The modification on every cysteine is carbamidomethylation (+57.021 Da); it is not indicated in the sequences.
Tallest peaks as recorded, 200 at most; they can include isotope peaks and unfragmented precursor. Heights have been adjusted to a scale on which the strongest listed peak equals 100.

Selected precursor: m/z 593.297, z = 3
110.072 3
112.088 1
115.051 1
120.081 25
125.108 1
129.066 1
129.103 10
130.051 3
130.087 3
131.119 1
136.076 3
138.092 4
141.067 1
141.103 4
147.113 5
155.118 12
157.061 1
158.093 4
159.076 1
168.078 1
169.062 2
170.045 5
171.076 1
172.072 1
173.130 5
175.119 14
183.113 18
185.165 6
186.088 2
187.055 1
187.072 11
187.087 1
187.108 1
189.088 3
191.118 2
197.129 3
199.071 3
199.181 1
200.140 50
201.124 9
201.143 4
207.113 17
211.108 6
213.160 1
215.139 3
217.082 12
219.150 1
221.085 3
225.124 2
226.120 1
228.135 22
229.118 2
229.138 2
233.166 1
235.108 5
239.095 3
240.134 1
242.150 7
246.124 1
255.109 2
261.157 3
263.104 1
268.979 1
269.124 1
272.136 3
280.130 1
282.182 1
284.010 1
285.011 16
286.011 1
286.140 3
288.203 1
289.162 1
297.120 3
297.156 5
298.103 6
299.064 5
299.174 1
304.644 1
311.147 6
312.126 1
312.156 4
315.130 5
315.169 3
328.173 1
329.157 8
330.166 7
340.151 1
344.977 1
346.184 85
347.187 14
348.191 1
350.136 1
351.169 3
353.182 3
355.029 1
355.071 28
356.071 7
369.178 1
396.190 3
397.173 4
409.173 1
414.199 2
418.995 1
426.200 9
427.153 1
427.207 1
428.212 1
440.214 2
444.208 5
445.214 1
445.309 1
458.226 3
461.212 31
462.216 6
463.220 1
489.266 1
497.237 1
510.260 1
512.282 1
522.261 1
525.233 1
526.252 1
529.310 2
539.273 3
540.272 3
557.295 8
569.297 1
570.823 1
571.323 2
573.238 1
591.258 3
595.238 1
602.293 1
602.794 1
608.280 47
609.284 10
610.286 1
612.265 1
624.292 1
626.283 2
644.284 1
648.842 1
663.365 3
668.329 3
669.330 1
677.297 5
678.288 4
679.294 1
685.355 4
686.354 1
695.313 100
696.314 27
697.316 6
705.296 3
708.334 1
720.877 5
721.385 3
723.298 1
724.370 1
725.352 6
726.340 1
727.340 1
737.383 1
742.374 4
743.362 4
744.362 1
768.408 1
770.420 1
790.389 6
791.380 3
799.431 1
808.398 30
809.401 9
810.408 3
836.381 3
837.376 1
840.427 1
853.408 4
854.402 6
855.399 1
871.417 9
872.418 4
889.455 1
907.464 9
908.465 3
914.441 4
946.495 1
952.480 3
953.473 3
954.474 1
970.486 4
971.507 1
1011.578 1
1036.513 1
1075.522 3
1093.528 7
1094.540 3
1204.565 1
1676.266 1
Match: NLSEIQGEVLSFDGNR, confident, 99%
Modifications: none | Formula: C75H120N22O28 | Calculated mass: 1776.8642 Da | Matched intensity: 75% | Protein: BAG family molecular chaperone regulator 5 (BAG5, Q9UL15) | Location: 375-390 | Protein's organism: Homo sapiens
Fragment assignments:
175.119  y(1)
289.162  y(2)
346.184  y(3)
461.212  y(4)
608.280  y(5)
304.644  y(5)^2
695.313  y(6)
808.398  y(7)
907.464  y(8)
1036.513  y(9)
1093.528  y(10)
228.135  b(2)
315.169  b(3)
444.208  b(4)
557.295  b(5)
685.355  b(6)
742.374  b(7)
871.417  b(8)
970.486  b(9)
158.093  y(1)-17
272.136  y(2)-17
328.173  y(3)-18
329.157  y(3)-17
591.258  y(5)-17
677.297  y(6)-18
678.288  y(6)-17
790.389  y(7)-18
396.190  y(7)-17^2
889.455  y(8)-18
1075.522  y(10)-18
1204.565  y(11)-17
602.293  y(11)-18^2
211.108  b(2)-17
297.156  b(3)-18
426.200  b(4)-18
540.272  b(5)-17
668.329  b(6)-17
724.370  b(7)-18
725.352  b(7)-17
853.408  b(8)-18
952.480  b(9)-18
200.140  a(2)
159.076  internal-GE-28
169.062  internal-GE-18
172.072  internal-GN
173.130  internal-LS-28
183.113  internal-LS-18
185.165  internal-VL-28
186.088  internal-QG
187.072  internal-GE
189.088  internal-SE-28
199.071  internal-SE-18
201.124  internal-LS
207.113  internal-SF-28
213.160  internal-VL
217.082  internal-SE
229.118  internal-EV
235.108  internal-SF
242.150  internal-IQ
263.104  internal-FD
286.140  internal-GEV
297.120  internal-QGE-18
299.174  internal-IQG
312.156  internal-LSE-18
315.130  internal-QGE
330.166  internal-LSE
348.191  internal-LSF
350.136  internal-SFD
414.199  internal-QGEV
428.212  internal-EIQG
458.226  internal-SEIQ
463.220  internal-LSFD
112.088  R-17 immonium
120.081  F immonium
201.143  a(2)+i
229.138  b(2)+i
347.187  y(3)+i
427.207  b(4)-18+i
445.214  b(4)+i
462.216  y(4)+i
602.794  y(11)-18^2+i
609.284  y(5)+i
610.286  y(5)+2i
669.330  b(6)-17+i
679.294  y(6)-17+i
686.354  b(6)+i
696.314  y(6)+i
697.316  y(6)+2i
809.401  y(7)+i
810.408  y(7)+2i
872.418  b(8)+i
908.465  y(8)+i
1094.540  y(10)+i

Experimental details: Sample organism: Homo sapiens. Fragmented using HCD.